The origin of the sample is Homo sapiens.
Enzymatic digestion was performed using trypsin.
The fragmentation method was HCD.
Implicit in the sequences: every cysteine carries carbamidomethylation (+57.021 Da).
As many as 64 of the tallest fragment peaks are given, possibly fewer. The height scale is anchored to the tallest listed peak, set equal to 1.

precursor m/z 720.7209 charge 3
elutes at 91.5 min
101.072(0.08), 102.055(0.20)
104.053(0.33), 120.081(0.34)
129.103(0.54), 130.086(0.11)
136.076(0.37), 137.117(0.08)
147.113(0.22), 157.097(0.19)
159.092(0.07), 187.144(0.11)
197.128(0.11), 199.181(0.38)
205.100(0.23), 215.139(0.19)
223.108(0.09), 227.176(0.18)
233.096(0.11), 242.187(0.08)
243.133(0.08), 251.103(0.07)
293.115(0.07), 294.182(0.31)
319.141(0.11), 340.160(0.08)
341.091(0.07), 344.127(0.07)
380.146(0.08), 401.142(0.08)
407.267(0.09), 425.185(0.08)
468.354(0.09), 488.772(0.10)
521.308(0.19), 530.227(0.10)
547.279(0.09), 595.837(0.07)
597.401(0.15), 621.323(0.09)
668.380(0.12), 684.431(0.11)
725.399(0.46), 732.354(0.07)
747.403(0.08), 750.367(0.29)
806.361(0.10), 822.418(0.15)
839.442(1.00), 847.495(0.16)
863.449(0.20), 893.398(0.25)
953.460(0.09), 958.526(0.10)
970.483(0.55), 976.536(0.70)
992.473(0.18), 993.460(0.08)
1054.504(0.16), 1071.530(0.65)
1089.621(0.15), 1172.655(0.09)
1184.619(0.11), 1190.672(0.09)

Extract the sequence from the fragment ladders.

At charge 3+, a precursor m/z of 720.7209 gives a neutral mass of 2159.141 Da.

y-ion series, C-terminus onward, starting at 19.018 (water plus a proton):
y1 147.113: +128.095 = K
y2 294.182: +147.069 = F
y3 407.267: +113.085 = L/I
y4 521.308: +114.041 = N
y5 668.380: +147.072 = F
y6 725.399: +57.019 = G
y7 839.442: +114.043 = N
y8 970.483: +131.041 = M
y9 1071.530: +101.047 = T
y10 1184.619: +113.089 = L/I
From the final y ion to the whole peptide (MH+): 975.53 = a gap (residues unknown)

b ions, from the N-terminus, starting at a proton (1.007):
b2 227.176: +226.169 = perhaps L/I + L/I
b4 468.354: +241.178 = possibly K + L/I (order not shown)
b5 597.401: +129.047 = E
b6 684.431: +87.030 = S
b7 847.495: +163.064 = Y
b8 976.536: +129.041 = E
b9 1089.621: +113.085 = L/I
b10 1190.672: +101.051 = T

Reading, N- to C-terminus: [gap 226.169][gap 241.178]ESYELTMNGFNLFK (unresolved stretches are given as masses). Any L could be I.

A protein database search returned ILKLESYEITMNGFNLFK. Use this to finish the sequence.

IL weighs 226.168, for the gap of 226.169.
KL weighs 241.179, for the gap of 241.178.
Peptide mass: 2159.134 Da (calculated).

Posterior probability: 99%
Peak assignments: 102.055 E immonium | 104.053 M immonium | 120.081 F immonium | 129.103 y(1)-H2O | 130.086 y(1)-NH3 | 136.076 Y immonium | 147.113 y(1) | 187.144 int IT-CO | 197.128 int IT-H2O | 199.181 a(2) | 205.100 int TM-CO | 215.139 int IT | 223.108 int SY-CO | 227.176 b(2) | 233.096 int TM | 242.187 int LK | 243.133 int LE | 251.103 int SY | 293.115 int YE | 294.182 y(2) | 319.141 int NGF | 380.146 int ESY | 407.267 y(3) | 468.354 b(4) | 488.772 b(8)++ | 521.308 y(4) | 595.837 b(10)++ | 597.401 b(5) | 668.380 y(5) | 684.431 b(6) | 725.399 y(6) | 822.418 y(7)-NH3 | 839.442 y(7) | 847.495 b(7) | 953.460 y(8)-NH3 | 958.526 b(8)-H2O | 970.483 y(8) | 976.536 b(8) | 1054.504 y(9)-NH3 | 1071.530 y(9) | 1089.621 b(9) | 1172.655 b(10)-H2O | 1184.619 y(10) | 1190.672 b(10)